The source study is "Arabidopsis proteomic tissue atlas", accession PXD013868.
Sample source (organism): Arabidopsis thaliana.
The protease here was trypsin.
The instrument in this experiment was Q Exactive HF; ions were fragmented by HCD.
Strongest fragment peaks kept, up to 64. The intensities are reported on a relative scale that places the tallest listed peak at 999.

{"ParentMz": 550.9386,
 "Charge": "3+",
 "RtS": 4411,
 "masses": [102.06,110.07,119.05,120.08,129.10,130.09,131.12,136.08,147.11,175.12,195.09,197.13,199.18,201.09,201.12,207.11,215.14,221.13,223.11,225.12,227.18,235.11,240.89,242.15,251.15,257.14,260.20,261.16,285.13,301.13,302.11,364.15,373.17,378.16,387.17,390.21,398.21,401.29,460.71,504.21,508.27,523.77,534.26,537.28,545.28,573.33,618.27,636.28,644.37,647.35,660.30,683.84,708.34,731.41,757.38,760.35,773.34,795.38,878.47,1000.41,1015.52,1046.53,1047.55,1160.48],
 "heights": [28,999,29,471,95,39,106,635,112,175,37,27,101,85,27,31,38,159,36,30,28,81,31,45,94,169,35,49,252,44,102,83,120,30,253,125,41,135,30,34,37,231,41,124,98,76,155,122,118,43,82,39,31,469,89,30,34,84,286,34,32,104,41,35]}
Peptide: HFSYTHFSAGDLLR
Certainty: 99%
Modifications: none | Elemental formula: C76H107N21O21 | Calculated mass: 1649.7950 Da | Precursor error: -0.6 ppm | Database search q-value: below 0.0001 | Neutral mass: 1649.794 Da
Ions assigned:
imm. H 110.07
imm. F 120.08
imm. Y 136.08
y(1) 175.12
int(LL-CO) 199.18
int(FS-CO) 207.11
int(LL) 227.18
int(FS) 235.11
a(2) 257.14
b(2) 285.13
b(6)-H2O 2+ 378.16
b(6) 2+ 387.17
y(3) 401.29
b(7) 2+ 460.71
y(9) 2+ 508.27
y(5) 573.33
b(5)-H2O 618.27
b(5) 636.28
y(6) 644.37
y(12) 2+ 683.84
y(7) 731.41
y(13) 2+ 757.38
b(6) 773.34
y(8) 878.47
y(9) 1015.52